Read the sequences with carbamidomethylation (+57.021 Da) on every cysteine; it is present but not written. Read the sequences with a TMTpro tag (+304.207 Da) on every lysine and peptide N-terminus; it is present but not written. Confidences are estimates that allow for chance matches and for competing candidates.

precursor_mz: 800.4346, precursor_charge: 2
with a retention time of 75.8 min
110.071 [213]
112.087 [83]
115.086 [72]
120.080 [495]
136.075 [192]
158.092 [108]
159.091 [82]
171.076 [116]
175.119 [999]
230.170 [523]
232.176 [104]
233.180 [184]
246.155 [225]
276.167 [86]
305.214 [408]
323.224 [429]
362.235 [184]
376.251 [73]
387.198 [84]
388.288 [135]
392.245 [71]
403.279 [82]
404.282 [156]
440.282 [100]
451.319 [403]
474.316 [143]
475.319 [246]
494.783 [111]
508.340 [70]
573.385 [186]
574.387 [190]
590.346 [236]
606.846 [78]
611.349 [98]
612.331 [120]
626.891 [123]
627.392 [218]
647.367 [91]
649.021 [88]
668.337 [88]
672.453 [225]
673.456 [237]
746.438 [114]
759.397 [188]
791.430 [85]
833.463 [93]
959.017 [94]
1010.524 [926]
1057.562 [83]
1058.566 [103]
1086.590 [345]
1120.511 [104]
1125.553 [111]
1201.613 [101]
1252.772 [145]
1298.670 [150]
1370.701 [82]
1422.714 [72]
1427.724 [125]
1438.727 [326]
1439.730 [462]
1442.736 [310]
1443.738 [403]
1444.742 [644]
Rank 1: GIDGVSVTSFSAR, probability 0.99
Modifications: only the fixed ones | Calculated monoisotopic mass: 1598.8589 Da | Error: -2.6 ppm | Bonds covered: 9 of 12 | Protein match: NIF3-like protein 1 (NIF3L1, Q9GZT8) | Protein positions: 188-200 | Taxon: Homo sapiens | Observed mass: 1598.855 Da
Interpreted peaks: y1 (175.119), y10 (1010.524), imm(F) (120.080), tag ion (305.214), b2 (475.319), b3 (590.346), y2 (246.155), b1 (362.235), b5 (746.438), y11 (1125.553), y1-NH3 (158.092), b6 (833.463), b4 (647.367), y6 (668.337), precursor-H2O++ (791.430), imm(R-NH3) (112.087)

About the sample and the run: The sample was obtained from Homo sapiens. The peptides come from proteins digested with trypsin. Acquisition details: instrument Orbitrap Exploris 480, fragmentation HCD.